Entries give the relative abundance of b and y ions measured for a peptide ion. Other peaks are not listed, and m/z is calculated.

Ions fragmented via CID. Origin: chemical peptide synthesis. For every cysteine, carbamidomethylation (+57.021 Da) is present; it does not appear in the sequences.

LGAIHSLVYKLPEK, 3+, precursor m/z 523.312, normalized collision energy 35
171.113 60 b2
242.150 100 b3
243.650 10 y4 2+
276.155 10 y2
307.697 20 y5 2+
355.234 40 b4
373.208 110 y3
389.229 80 y6 2+
438.763 50 y7 2+
486.292 180 y4
492.293 50 b5
495.305 20 y8 2+
538.821 110 y9 2+
541.821 20 b10 2+
579.325 20 b6
598.364 110 b11 2+
607.351 619 y10 2+
614.387 70 y5
646.890 20 b12 2+
663.893 280 y11 2+
692.409 60 b7
699.411 390 y12 2+
711.411 290 b13 2+
727.922 999 y13 2+
777.451 140 y6
791.477 80 b8
876.519 40 y7
954.541 60 b9
989.603 20 y8
1076.635 20 y9
1082.636 30 b10
1195.720 10 b11

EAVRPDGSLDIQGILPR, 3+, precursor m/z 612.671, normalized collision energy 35
175.119 21 y1
201.087 32 b2
228.632 53 b4 2+
249.674 32 y4 2+
272.172 340 y2
277.158 32 b5 2+
278.184 11 y5 2+
300.155 42 b3
334.672 42 b6 2+
342.214 138 y6 2+
363.182 11 b7 2+
385.256 500 y3
398.756 308 y7 2+
406.698 32 b8 2+
456.257 106 b4
463.241 106 b9 2+
498.340 308 y4
512.811 617 y9 2+
520.754 170 b10 2+
553.309 74 b5
555.361 999 y5
556.327 351 y10 2+
577.296 627 b11 2+
584.838 436 y11 2+
641.325 723 b12 2+
642.351 42 y12 2+
668.336 64 b6
669.836 287 b13 2+
683.420 510 y6
690.878 106 y13 2+
725.358 106 b7
726.378 383 b14 2+
768.928 446 y14 2+
782.920 723 b15 2+
796.504 978 y7
812.390 213 b8
818.462 149 y15 2+
831.446 96 b16 2+
853.981 96 y16 2+
911.531 64 y8
925.474 42 b9
1024.615 32 y9
1040.501 128 b10
1153.585 64 b11

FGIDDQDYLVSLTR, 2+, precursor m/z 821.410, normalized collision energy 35
276.167 60 y2
318.181 20 b3
389.251 100 y3
433.208 100 b4
476.283 999 y4
547.796 10 y9 2+
548.235 110 b5
575.351 450 y5
676.294 60 b6
688.435 380 y6
719.365 80 y12 2+
747.875 30 y13 2+
791.321 140 b7
851.499 330 y7
954.384 90 b8
966.525 390 y8
1067.468 120 b9
1094.584 300 y9
1166.536 300 b10
1209.611 250 y10
1253.568 30 b11
1324.638 360 y11
1366.652 20 b12
1467.700 10 b13

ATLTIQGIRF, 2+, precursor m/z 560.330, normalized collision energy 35
286.176 20 b3
322.187 420 y2
387.224 70 b4
417.745 10 y7 2+
435.271 80 y3
474.287 230 y8 2+
477.790 999 b9 2+
492.293 250 y4
500.308 130 b5
524.811 430 y9 2+
620.352 300 y5
628.366 110 b6
685.388 40 b7
733.436 120 y6
798.472 200 b8
834.483 110 y7
947.567 60 y8
954.573 110 b9

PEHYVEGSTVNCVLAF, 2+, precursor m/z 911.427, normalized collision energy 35
350.207 30 y3
364.162 20 b3
449.276 20 y4
500.722 10 b9 2+
527.225 90 b4
550.256 50 b10 2+
607.278 30 b11 2+
609.307 40 y5
626.293 240 b5
687.293 130 b12 2+
723.349 160 y6
736.827 120 b13 2+
755.336 380 b6
793.369 420 b14 2+
798.380 40 y14 2+
812.357 140 b7
822.418 60 y7
828.888 999 b15 2+
862.901 20 y15 2+
899.389 50 b8
923.466 20 y8
1000.437 60 b9
1010.498 20 y9
1067.519 60 y10
1099.505 170 b10
1196.562 100 y11
1213.548 90 b11
1295.630 30 y12
1373.579 50 b12
1472.647 140 b13
1585.732 10 b14

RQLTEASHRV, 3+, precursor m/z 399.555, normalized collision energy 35
199.629 20 b3 2+
206.127 290 y3 2+
249.643 390 y4 2+
274.187 160 y2
285.167 929 b2
314.674 30 b5 2+
350.193 120 b6 2+
393.709 839 b7 2+
411.246 709 y3
456.749 20 y8 2+
462.238 40 b8 2+
498.278 949 y4
499.299 470 b4
520.778 60 y9 2+
540.289 100 b9 2+
569.315 500 y5
628.341 999 b5
698.358 130 y6
699.378 290 b6
786.410 70 b7
799.406 20 y7

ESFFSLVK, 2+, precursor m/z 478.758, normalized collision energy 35
147.113 250 y1
217.082 20 b2
246.181 210 y2
359.265 220 y3
364.150 10 b3
370.721 140 y6 2+
414.237 20 y7 2+
446.297 999 y4
593.366 330 y5
740.434 80 y6
810.403 20 b7

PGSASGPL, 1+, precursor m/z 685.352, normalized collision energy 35
229.155 623 y2
242.114 285 b3
286.176 234 y3
313.151 441 b4
373.208 363 y4
400.183 661 b5
444.245 78 y5
457.204 999 b6
531.277 91 y6
554.257 584 b7
588.299 117 y7

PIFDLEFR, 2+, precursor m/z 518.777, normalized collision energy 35
211.144 170 b2
322.187 160 y2
358.213 40 b3
451.230 60 y3
473.239 80 b4
564.314 100 y4
586.324 30 b5
679.341 150 y5
715.366 80 b6
826.409 999 y6
939.493 60 y7

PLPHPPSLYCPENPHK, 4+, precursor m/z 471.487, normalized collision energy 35
165.761 20 y4 3+
211.144 70 b2
248.137 20 y4 2+
271.658 10 b5 2+
284.172 20 y2
361.185 80 y6 2+
381.224 50 y3
386.518 10 y9 3+
420.242 30 b8 2+
441.200 30 y7 2+
445.256 160 b4
447.880 30 y11 3+
480.231 290 y12 3+
495.267 40 y4
501.774 50 b9 2+
522.732 20 y8 2+
525.917 40 y13 3+
558.268 999 y14 3+
579.274 30 y9 2+
581.789 80 b10 2+
595.963 70 y15 3+
622.790 30 y10 2+
624.310 20 y5
630.316 20 b11 2+
671.316 50 y11 2+
694.837 30 b12 2+
719.843 420 y12 2+
721.363 350 y6
839.477 20 b8
881.393 10 y7

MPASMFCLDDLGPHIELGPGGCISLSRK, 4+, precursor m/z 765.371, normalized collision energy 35
300.138 30 b3
352.227 20 y6 2+
387.170 30 b4
390.246 30 y3
432.242 10 y7 2+
460.753 10 y8 2+
503.330 40 y4
518.210 40 b5
537.790 70 y10 2+
541.959 20 y15 3+
566.301 50 y11 2+
574.310 70 y16 3+
590.362 220 y5
593.317 90 y17 3+
622.843 70 y12 2+
631.012 999 y18 3+
665.279 40 b6
687.364 60 y13 2+
703.446 100 y6
707.697 90 y20 3+
743.906 110 y14 2+
745.391 90 y21 3+
786.836 40 b14 2+
798.735 210 y22 3+
812.435 50 y15 2+
825.309 30 b7
843.378 30 b15 2+
847.758 480 y23 3+
860.962 110 y16 2+
863.477 40 y7
889.473 210 y17 2+
891.438 170 y24 3+
907.899 60 b16 2+
920.498 280 y8
938.393 70 b8
944.128 250 y26 3+
946.015 130 y18 2+
964.441 70 b17 2+
971.457 50 b27 3+
976.479 300 y27 3+
977.520 160 y9
992.952 100 b18 2+
1003.528 70 y19 2+
1041.478 10 b19 2+
1053.420 40 b9
1061.042 150 y20 2+
1069.989 20 b20 2+
1074.572 20 y10
1098.500 50 b21 2+
1117.583 150 y21 2+
1168.447 140 b10
1178.515 50 b22 2+
1197.599 60 y22 2+
1271.133 50 y23 2+
1380.169 10 y25 2+